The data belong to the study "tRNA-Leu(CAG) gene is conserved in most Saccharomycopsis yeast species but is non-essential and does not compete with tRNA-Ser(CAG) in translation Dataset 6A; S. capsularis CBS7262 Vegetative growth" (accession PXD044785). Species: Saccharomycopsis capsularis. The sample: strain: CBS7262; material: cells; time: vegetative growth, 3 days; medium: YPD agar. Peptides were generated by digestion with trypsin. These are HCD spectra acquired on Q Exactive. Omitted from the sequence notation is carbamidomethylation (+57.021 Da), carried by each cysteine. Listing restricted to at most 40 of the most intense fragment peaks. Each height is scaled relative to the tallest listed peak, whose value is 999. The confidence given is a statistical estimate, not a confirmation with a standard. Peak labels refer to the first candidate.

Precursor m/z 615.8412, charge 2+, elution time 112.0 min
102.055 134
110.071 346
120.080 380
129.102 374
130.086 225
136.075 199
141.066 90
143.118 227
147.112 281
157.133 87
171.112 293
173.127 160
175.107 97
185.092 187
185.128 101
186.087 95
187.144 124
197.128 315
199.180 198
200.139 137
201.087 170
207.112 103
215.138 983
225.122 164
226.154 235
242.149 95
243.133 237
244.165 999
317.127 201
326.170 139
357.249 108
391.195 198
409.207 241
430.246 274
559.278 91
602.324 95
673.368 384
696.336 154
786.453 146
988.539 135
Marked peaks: 147.112: y1+ | 244.165: y2+ | 357.249: y3+ | 673.368: y6+ | 786.453: y7+ | 988.539: y9+ | 243.133: b2+ | 129.102: y1-H2O+ | 130.086: y1-NH3+ | 226.154: y2-H2O+ | 225.122: b2-H2O+ | 326.170: b3-H2O+ | 102.055: a1+ | 215.138: a2+ | 157.133: int(LA-CO) | 185.128: int(LA) | 186.087: int(AN) | 317.127: int(ANM)
First choice: ELTTLANMLPK
Posterior probability: 99%
Other candidates: -
Modifications: none
Theoretical neutral mass: 1229.6690 Da
Precursor mass error: -0.9 ppm
Matched intensity: 55%
Bonds covered: 6 of 10
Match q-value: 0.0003
Source protein: Aminopeptidase (DASC09_049120, A0AAV5QRS4)